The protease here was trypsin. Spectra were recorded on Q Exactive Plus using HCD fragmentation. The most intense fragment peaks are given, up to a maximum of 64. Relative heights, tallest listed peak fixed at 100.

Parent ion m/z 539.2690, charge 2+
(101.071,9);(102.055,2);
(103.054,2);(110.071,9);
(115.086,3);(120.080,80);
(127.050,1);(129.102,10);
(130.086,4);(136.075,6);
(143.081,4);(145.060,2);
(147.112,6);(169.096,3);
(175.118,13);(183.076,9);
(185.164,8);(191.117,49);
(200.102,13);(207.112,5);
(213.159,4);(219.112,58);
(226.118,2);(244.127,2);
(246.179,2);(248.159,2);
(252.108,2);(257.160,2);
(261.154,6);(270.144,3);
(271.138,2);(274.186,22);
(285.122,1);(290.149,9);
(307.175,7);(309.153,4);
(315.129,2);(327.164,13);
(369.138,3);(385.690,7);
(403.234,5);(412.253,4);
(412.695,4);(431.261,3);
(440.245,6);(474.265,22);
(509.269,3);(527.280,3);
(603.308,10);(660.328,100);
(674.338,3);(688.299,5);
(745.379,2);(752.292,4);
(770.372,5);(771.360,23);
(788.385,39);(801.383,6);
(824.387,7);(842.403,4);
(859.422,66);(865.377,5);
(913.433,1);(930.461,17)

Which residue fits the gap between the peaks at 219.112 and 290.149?
Taking the difference yields 71.037, in agreement with alanine (A), residue mass 71.037.

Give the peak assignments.
175.118 [y1+] | 274.186 [y2+] | 474.265 [y4+] | 603.308 [y5+] | 660.328 [y6+] | 788.385 [y7+] | 859.422 [y8+] | 930.461 [y9+] | 219.112 [b2+] | 290.149 [b3+] | 257.160 [y2-NH3+] | 770.372 [y7-H2O+] | 771.360 [y7-NH3+] | 385.690 [y7-H2O++] | 842.403 [y8-NH3+] | 913.433 [y9-NH3+] | 191.117 [a2+] | 115.086 [int AA-CO] | 143.081 [int AA] | 200.102 [int AQ] | 271.138 [int AAQ] | 315.129 [int QGE] | 101.071 [imm. Q] | 102.055 [imm. E] | 120.080 [imm. F]

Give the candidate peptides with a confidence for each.
FAAQGEAEVR
Confidence: very strong, 99%

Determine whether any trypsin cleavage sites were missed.
No, none.

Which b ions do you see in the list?
b2 and b3.

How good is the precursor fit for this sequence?
The calculated m/z comes out at 539.2698, for an error of -1.5 ppm.